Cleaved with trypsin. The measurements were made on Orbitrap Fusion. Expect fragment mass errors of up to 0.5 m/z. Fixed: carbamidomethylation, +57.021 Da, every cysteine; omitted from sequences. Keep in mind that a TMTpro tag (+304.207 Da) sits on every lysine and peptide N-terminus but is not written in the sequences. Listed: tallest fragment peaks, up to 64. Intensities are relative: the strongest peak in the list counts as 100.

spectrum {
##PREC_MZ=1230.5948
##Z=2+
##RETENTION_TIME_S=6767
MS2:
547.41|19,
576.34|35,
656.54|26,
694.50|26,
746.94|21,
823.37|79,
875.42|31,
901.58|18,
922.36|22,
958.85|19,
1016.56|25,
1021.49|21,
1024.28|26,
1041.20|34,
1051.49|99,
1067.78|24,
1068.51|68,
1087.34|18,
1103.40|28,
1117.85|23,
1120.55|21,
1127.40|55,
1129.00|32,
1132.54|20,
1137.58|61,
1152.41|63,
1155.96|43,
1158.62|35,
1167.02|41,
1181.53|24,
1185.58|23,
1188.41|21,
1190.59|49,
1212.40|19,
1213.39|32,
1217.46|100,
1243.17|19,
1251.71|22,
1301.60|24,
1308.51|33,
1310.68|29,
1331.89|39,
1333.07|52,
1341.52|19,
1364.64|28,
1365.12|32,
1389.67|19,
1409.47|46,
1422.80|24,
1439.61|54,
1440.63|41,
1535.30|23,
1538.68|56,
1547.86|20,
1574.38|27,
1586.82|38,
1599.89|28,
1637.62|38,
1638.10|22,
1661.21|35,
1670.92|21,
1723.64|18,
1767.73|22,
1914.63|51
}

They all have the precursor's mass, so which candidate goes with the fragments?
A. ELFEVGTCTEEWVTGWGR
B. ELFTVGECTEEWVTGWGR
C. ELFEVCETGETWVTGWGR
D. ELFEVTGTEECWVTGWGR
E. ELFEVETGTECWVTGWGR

The peptide is ELFEVETGTECWVTGWGR (E).

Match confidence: high
Peaks accounted for:
- 547.41: b2
- 576.34: y5
- 694.50: b3
- 823.37: b4
- 922.36: b5
- 1021.49: y8
- 1051.49: b6
- 1152.41: b7
- 1181.53: a8
- 1308.51: y11
- 1310.68: b9
- 1409.47: y12
- 1439.61: b10
- 1440.63: b10 isotope
- 1538.68: y13
- 1637.62: y14
- 1767.73: b12-H2O